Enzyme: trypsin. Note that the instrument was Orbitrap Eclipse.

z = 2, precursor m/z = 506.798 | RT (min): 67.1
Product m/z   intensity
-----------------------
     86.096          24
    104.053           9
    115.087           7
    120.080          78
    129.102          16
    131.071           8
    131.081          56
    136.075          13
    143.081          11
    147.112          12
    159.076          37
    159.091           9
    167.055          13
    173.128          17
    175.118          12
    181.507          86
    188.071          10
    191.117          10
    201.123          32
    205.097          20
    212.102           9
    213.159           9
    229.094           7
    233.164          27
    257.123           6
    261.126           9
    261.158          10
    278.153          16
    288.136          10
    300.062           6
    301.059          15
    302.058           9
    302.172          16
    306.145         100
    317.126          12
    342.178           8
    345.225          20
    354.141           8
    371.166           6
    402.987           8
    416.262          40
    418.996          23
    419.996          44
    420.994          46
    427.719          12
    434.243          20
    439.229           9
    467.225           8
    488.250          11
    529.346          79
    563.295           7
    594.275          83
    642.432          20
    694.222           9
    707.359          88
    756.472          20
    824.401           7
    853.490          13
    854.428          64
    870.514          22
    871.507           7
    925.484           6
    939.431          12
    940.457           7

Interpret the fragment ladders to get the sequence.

Converting the precursor at m/z 506.798 (2+) to neutral mass gives 1011.581 Da.

y series, read from the C-terminus, starting from water plus a proton (19.018):
y1 175.118: +156.100 = R
y3 345.225: +170.107 = a gap (could be A + V, or G + L/I, in either order)
y4 416.262: +71.037 = A
y5 529.346: +113.084 = L/I
y6 642.432: +113.086 = L/I
y7 756.472: +114.040 = N
y8 870.514: +114.042 = N
Difference between MH+ and the last y ion: 142.07 = possibly A + A

We read the b series from the N-terminus, starting from a proton (1.007):
b2 143.081: +142.074 = possibly A + A
b3 257.123: +114.042 = N
b4 371.166: +114.043 = N

Sequence with mass gaps: <gap 142.074>NNLLA<gap 170.107>R. Any L could be I.

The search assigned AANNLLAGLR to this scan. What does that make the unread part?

142.074 = AA (calculated 142.074)
170.107 = GL (calculated 170.106)
Whole peptide: calculated 1011.583 Da, measured 1011.581.

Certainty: very strong, 99%
Peak labels:
175.118 y1
345.225 y3
416.262 y4
529.346 y5
642.432 y6
756.472 y7
870.514 y8
143.081 b2
257.123 b3
371.166 b4
853.490 y8-17
354.141 b4-17
467.225 b5-17
115.087 a2
342.178 NNL internal
86.096 imm L/I